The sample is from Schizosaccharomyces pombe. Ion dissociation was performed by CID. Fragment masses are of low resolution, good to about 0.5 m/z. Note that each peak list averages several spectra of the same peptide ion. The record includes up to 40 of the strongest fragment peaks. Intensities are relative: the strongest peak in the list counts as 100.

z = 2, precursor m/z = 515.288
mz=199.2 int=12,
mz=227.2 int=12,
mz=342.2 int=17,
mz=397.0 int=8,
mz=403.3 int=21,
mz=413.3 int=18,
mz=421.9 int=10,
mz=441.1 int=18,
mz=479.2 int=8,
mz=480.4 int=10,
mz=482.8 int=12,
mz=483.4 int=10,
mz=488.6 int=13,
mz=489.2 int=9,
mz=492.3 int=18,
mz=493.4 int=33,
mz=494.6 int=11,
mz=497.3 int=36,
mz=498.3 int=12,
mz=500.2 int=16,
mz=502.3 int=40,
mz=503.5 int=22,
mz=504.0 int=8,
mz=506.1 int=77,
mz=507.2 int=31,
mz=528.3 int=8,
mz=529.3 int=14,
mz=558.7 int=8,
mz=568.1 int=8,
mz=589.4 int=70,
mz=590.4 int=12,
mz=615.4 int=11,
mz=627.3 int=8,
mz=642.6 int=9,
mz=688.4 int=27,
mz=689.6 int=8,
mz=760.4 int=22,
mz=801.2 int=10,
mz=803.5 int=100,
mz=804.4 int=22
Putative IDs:
1. ILDVSVNNR (99%)
PTMs: none
Explained intensity: 55%
Backbone bonds with an ion: 5 of 8
From protein: Uncharacterized helicase C15C4.05 (SPBC15C4.05, O60114)
Organism: Schizosaccharomyces pombe
Order taken from the database: N7-R9
Peak identities:
* 403.3 = y3
* 502.3 = y4
* 589.4 = y5
* 688.4 = y6
* 803.5 = y7
* 227.2 = b2
* 342.2 = b3
* 528.3 = b5
* 627.3 = b6
* 199.2 = a2
* 413.3 = a4
* 506.1 = p-H2O(2+)
* 590.4 = y5+i
* 689.6 = y6+i
* 804.4 = y7+i